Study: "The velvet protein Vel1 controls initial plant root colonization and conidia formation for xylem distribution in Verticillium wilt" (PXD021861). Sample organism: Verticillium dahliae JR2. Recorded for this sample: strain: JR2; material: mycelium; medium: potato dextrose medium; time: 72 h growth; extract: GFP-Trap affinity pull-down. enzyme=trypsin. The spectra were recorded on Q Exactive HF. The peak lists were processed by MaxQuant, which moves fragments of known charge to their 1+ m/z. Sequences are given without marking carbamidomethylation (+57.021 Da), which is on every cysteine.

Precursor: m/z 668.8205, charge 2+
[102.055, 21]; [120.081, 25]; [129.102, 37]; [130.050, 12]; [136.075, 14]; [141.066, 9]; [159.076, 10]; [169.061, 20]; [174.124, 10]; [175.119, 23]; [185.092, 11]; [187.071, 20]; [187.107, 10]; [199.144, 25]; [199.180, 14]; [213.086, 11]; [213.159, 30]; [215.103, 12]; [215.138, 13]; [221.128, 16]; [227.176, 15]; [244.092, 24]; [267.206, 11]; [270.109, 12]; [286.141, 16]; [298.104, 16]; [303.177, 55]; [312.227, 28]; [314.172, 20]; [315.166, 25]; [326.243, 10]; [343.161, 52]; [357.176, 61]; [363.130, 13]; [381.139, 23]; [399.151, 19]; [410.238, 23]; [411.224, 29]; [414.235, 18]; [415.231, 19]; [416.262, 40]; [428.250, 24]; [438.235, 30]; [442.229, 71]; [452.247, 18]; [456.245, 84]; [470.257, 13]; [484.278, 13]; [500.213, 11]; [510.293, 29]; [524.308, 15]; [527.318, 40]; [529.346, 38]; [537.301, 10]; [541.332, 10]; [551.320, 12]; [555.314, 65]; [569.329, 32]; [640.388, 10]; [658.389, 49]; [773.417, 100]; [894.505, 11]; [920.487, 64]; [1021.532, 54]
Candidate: EGETFDELIGAR (prob. 99%)
Mods: none; Molecular formula: C57H89N15O22; Calculated mass: 1335.6307 Da; Precursor error: -3.1 ppm; Explained intensity: 33%; Bonds covered: 9 of 11; Observed mass: 1335.626 Da
Interpreted peaks: 102.055 -> a1; 120.081 -> imm(F); 159.076 -> a2; 169.061 -> b2-H2O; 175.119 -> y1; 187.071 -> b2; 298.104 -> b3-H2O; 303.177 -> y3; 399.151 -> b4-H2O; 416.262 -> y4; 529.346 -> y5; 658.389 -> y6; 773.417 -> y7; 920.487 -> y8; 1021.532 -> y9